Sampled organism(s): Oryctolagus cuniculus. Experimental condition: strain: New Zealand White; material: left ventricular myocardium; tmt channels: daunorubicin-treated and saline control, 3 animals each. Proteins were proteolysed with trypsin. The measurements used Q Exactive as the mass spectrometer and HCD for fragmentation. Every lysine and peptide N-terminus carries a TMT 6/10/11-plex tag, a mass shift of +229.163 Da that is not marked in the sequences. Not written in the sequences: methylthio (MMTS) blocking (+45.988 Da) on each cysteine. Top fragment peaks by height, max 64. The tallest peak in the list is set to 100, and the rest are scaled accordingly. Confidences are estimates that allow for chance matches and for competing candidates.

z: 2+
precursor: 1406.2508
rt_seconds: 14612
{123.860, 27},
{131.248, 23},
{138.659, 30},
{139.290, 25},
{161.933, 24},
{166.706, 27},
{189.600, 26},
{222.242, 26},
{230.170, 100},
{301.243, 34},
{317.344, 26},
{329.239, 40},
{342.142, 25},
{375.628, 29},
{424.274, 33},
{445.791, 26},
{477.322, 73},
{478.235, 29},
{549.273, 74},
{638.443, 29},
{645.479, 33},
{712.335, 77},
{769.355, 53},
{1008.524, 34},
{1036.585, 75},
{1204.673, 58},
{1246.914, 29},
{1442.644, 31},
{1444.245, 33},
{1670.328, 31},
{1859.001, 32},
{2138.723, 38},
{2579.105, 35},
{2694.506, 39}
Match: VCAYGPGLTGGLVGSPAPFSIDTK [good, 90%]
Mods: only the fixed ones; Monoisotopic mass: 2810.4753 Da; Error: +4.2 ppm; Bond coverage: 8 of 23; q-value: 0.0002; Source protein: Filamin C (FLNC, A0A5F9DNN5); Position in protein: 968-991; Precursor neutral mass: 2810.487 Da
Ion assignments: 230.170 (intact tag), 301.243 (a1), 329.239 (b1), 477.322 (y2), 478.235 (b2), 549.273 (b3), 712.335 (b4), 769.355 (b5), 1036.585 (y7), 1204.673 (y9)